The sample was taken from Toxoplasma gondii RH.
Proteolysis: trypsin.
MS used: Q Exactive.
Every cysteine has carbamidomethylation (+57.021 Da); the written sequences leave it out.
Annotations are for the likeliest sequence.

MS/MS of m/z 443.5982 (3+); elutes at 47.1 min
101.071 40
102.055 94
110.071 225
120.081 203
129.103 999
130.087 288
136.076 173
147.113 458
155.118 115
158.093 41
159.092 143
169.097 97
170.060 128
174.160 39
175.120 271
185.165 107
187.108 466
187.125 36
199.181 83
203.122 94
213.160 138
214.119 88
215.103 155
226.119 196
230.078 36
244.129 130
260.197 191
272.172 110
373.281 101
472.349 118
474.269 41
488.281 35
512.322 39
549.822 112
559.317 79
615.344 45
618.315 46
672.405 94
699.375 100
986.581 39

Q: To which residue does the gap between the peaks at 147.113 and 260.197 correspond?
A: Taking the difference yields 113.084, in agreement with leucine or isoleucine (L/I), residue mass 113.084.

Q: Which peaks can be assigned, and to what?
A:
  147.113 y1
  260.197 y2
  373.281 y3
  472.349 y4
  986.581 y9
  215.103 b2
  129.103 y1-H2O
  130.087 y1-NH3
  187.108 a2
  101.071 Imm-Q

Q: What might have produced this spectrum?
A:
* VDKTGDQLVLIK	99%

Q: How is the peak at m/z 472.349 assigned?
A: The peak at m/z 472.349 is the ion y4, which here means the last 4 residues (VLIK), charge 1+.

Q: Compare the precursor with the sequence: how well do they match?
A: Calculated m/z 443.5976 implies an error of +1.2 ppm.

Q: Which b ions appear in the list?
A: b2.

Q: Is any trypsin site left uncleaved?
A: After K3; 1 in total.